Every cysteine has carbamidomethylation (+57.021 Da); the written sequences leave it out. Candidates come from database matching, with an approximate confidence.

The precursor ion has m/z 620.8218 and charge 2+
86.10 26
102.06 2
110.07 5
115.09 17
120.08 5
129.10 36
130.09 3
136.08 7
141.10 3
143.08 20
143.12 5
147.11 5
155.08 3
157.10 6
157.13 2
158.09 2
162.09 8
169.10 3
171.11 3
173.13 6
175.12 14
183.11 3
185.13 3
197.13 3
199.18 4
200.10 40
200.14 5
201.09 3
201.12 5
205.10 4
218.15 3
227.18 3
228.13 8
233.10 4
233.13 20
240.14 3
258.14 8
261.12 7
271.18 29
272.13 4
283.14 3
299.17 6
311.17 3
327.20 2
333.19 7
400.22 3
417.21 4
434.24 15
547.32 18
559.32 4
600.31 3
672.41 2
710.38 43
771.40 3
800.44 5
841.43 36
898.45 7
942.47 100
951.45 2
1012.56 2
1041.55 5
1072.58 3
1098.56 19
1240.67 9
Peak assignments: y8+ at 942.47 | y6+ at 710.38 | b3+ at 200.10 | y7+ at 841.43 | int GV-CO at 129.10 | a4+ at 271.18 | immonium L/I at 86.10 | b2+ at 143.08 | y10+ at 1098.56 | y5+ at 547.32 | a2+ at 115.09 | y4+ at 434.24 | y1+ at 175.12 | int AGV at 228.13 | int GVT at 258.14 | y3+ at 333.19 | immonium Y at 136.08 | int GV at 157.10 | int VT-CO at 173.13 | b4+ at 299.17 | int VT at 201.12 | y9+ at 1041.55 | y4-NH3+ at 417.21 | int TM-CO at 205.10 | int TM at 233.10 | int GVT-H2O at 240.14 | int VT-H2O at 183.11 | b5+ at 400.22 | y1-NH3+ at 158.09
Suggested sequence: AAGVTMYLTGTR (0.99)
Modifications: none
Theoretical neutral mass: 1239.6282 Da
Matched intensity: 77%
Source protein: Bifunctional purine biosynthesis protein PurH (purH, A0ABY3Z526)
Species: Streptomyces rimosus
Measured neutral mass: 1239.629 Da
Order not fixed by the main ion series: G10-T11

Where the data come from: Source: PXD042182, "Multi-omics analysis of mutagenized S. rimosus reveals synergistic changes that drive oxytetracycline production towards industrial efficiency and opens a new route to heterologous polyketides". The sample analysed here came from Streptomyces rimosus subsp. rimosus. Conditions of this sample: material: cells. Digestion protease: trypsin. Source instrument: Q Exactive HF. Fragment peaks have been charge-reduced to 1+ wherever their charge could be determined.